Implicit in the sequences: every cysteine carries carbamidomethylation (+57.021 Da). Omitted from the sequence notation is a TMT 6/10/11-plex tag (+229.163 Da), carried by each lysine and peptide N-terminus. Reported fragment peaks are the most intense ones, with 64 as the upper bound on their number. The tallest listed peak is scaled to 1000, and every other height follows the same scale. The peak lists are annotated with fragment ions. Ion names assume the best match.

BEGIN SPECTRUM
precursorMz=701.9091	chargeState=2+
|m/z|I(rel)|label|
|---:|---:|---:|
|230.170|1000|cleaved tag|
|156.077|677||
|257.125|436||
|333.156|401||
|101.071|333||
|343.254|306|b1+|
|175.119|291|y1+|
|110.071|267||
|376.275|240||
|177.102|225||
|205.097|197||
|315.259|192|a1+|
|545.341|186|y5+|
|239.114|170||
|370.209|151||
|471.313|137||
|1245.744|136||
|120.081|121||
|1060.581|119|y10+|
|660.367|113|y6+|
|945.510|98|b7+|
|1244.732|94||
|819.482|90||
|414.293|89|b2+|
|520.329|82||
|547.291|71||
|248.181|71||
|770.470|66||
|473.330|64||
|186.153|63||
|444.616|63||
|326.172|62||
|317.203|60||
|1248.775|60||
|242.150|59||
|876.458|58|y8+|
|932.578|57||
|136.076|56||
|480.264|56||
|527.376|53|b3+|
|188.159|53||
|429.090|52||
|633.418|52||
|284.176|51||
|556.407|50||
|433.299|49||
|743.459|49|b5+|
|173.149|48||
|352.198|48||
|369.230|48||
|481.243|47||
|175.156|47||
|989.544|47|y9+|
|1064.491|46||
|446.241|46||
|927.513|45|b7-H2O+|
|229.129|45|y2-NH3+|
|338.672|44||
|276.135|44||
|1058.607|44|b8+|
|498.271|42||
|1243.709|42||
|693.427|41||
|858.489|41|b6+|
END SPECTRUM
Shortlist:
- IALTDN[Deamidated]SLVAR (0.99)
Mass error: +0.4 ppm
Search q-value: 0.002
Residues whose order the peaks leave open: T4-D5, V9-A10

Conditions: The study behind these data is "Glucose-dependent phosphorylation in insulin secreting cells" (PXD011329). The sample originates from Rattus norvegicus. Protease for the digest: trypsin. The experiment used LTQ Orbitrap Elite as its mass spectrometer.